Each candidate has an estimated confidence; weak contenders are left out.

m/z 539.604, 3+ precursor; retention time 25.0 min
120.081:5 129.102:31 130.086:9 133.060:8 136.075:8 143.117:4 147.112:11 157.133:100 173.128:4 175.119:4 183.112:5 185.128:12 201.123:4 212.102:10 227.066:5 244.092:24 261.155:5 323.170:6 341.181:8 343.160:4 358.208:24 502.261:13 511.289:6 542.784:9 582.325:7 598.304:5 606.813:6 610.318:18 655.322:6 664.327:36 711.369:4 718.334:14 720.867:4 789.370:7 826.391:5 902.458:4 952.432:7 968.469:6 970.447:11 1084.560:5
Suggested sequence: AID(+57.02)QVMLATDGSPNK
Match confidence: 30%
Alternative assignments: AIDQVM(+57.02)LATDGSPNK, 30%; (+57.02)-AIDQVMLATDGSPNK, 5%
Peak assignments, assuming the first:
120.081 5 unknown
129.102 31 y1-H2O
130.086 9 y1-NH3
133.060 8 unknown
136.075 8 unknown
143.117 4 unknown
147.112 11 y1
157.133 100 a2
173.128 4 unknown
175.119 4 unknown
183.112 5 unknown
185.128 12 b2
201.123 4 unknown
212.102 10 int(PN)
227.066 5 unknown
244.092 24 unknown
261.155 5 y2
323.170 6 unknown
341.181 8 y3-NH3
343.160 4 unknown
358.208 24 y3
502.261 13 y5
511.289 6 unknown
542.784 9 unknown
582.325 7 unknown
598.304 5 unknown
606.813 6 unknown
610.318 18 unknown
655.322 6 unknown
664.327 36 unknown
711.369 4 unknown
718.334 14 y7
720.867 4 unknown
789.370 7 y8
826.391 5 unknown
902.458 4 y9
952.432 7 unknown
968.469 6 unknown
970.447 11 unknown
1084.560 5 unknown

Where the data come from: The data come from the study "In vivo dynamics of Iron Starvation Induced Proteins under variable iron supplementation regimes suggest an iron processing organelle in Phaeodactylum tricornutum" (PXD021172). The biological source of the sample is Phaeodactylum tricornutum. Conditions of this sample: material: cells. Enzyme used for proteolysis: trypsin. Acquired on Q Exactive Plus.